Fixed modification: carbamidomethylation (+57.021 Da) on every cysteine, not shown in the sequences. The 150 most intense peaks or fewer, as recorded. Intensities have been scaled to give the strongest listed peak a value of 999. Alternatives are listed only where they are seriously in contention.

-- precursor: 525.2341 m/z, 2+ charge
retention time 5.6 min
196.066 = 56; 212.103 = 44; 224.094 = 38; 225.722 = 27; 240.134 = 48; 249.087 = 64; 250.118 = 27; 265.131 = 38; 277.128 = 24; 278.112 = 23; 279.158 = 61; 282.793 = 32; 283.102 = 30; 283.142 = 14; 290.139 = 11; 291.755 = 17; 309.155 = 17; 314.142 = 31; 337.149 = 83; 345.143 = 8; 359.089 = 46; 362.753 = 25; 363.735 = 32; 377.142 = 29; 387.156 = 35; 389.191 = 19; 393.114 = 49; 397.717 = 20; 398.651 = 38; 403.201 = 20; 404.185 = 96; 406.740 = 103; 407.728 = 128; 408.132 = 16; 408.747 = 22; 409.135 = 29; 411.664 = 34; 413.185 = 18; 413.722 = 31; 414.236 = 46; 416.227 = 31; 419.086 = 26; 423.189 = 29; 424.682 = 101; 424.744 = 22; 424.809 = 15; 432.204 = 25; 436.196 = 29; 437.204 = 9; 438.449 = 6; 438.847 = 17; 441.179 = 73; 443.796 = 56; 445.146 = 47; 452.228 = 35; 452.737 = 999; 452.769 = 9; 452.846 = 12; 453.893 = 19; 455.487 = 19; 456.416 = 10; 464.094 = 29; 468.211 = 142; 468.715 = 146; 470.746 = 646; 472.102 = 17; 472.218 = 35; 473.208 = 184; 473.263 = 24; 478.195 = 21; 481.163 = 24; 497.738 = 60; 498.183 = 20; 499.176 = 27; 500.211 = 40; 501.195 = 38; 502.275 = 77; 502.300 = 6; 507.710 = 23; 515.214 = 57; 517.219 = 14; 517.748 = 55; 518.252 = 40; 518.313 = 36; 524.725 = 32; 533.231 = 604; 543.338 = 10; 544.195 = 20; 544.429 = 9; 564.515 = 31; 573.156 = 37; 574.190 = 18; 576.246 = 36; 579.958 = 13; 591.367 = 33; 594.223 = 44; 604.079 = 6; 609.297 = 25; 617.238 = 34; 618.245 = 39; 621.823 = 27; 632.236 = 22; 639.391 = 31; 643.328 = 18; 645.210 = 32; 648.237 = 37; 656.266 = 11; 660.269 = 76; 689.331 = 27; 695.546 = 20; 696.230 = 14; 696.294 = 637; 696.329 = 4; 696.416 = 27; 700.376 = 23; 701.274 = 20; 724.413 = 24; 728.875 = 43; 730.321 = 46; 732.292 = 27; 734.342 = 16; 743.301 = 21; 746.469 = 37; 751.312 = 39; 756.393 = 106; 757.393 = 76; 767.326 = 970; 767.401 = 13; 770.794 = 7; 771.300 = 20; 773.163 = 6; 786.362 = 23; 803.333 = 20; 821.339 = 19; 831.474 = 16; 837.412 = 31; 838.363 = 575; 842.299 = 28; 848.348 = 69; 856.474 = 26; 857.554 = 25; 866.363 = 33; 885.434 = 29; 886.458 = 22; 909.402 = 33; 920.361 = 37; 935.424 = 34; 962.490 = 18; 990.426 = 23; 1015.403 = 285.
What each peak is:
ion	m/z
b2	212.103
int PAA	240.134
b3-H2O	265.131
b3	283.142
y2	290.139
b4-NH3	337.149
y3-NH3	387.156
y3	404.185
y8^2	468.211
y8^2 isotope	468.715
b5-NH3	500.211
y4-H2O	515.214
y4	533.231
y5	696.294
b7-NH3	743.301
y6	767.326
y7-NH3	821.339
y7	838.363
y8	935.424
Peptide candidates:
  NPAAYENDR (almost certain, 99%)
PTMs: none
Formula: C43H64N14O17
Monoisotopic mass: 1048.4574 Da
Precursor mass error: -3.6 ppm
Share of listed intensity explained: 37%
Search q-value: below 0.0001

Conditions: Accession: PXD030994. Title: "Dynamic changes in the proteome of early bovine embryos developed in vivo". The sample analysed here came from Bos taurus. The study follows proteome changes across preimplantation development of bovine embryos produced in vivo in superovulated, inseminated donor cows. Pools of embryos at successive stages (8-12 cell, morula, compact morula, blastocyst in these runs) were compared by label-free spectral counting, with pairwise comparisons between consecutive stages. Embryo pools lysed, reduced, alkylated and Trypsin/LysC digested with PreOmics iST kit; one embryo-equivalent (~300 ng) on Aurora C18 nanoLC column, 120 min gradient, timsTOF Pro DDA-PASEF; spectral counting quantification. Proteolytic enzyme: trypsin. The mass spectrometer used for acquisition was timsTOF Pro.